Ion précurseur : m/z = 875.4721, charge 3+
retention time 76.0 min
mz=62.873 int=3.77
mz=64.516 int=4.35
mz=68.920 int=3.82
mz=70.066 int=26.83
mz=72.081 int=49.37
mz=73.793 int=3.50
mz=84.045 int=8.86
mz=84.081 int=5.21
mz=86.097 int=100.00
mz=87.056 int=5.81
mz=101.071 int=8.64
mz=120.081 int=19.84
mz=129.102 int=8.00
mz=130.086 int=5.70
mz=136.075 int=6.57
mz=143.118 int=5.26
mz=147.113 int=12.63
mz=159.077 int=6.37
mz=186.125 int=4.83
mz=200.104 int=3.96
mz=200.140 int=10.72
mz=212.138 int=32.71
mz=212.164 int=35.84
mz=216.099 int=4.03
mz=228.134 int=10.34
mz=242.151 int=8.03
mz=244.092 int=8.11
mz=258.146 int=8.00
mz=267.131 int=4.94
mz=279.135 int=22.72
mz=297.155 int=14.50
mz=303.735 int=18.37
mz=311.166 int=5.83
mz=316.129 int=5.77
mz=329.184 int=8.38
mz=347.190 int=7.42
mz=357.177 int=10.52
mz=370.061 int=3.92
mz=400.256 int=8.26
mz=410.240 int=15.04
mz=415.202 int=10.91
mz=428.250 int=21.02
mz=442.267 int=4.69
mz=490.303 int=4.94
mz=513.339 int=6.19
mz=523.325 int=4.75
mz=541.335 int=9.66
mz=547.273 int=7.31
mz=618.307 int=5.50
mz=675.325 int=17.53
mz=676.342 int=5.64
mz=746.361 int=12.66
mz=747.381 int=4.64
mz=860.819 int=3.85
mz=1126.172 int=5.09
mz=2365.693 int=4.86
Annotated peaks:
y1: 147.113
y3: 347.190
y5: 547.273
y6: 618.307
y7: 675.325
y8: 746.361
b2: 159.077
b3: 258.146
b5: 428.250
b6: 541.335
y1-H2O: 129.102
y1-NH3: 130.086
y3-H2O: 329.184
b4-H2O: 297.155
b5-H2O: 410.240
b6-H2O: 523.325
a5: 400.256
a6: 513.339
AGA internal: 200.104
IN-CO internal: 200.140
EN-CO internal: 216.099
IN internal: 228.134
AVA internal: 242.151
EN internal: 244.092
NIE internal: 357.177
PM[Oxidation]AV internal: 415.202
imm. P: 70.066
imm. V: 72.081
imm. E-H2O: 84.045
imm. K-NH3: 84.081
imm. L/I: 86.097
imm. N: 87.056
Call: SAVGLLPM[Oxidation]AVAGINIENVLAGAAEAEK
Estimated confidence: 90%
Theoretical neutral mass: 2623.3891 Da; Precursor mass error: +2.0 ppm; Explained intensity: 66%; Cleavages seen: 10 of 26; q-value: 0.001; Measured neutral mass: 2623.394 Da; Specificity: one end was not made by the enzyme; Order not shown by the fragments: S1-A2, G4-L5, P7-L19, A23-E24, A25-E26

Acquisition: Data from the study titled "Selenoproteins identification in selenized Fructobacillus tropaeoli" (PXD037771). In terms of species, the sample is from Fructobacillus tropaeoli. Conditions of this sample: strain: CRL 2034; material: cell-free extract; medium: MRSf; time: 24 h growth; extract: size-exclusion chromatography selenium peak fraction, trypsin digest. Digested with trypsin. Instrument: Q Exactive HF, HCD.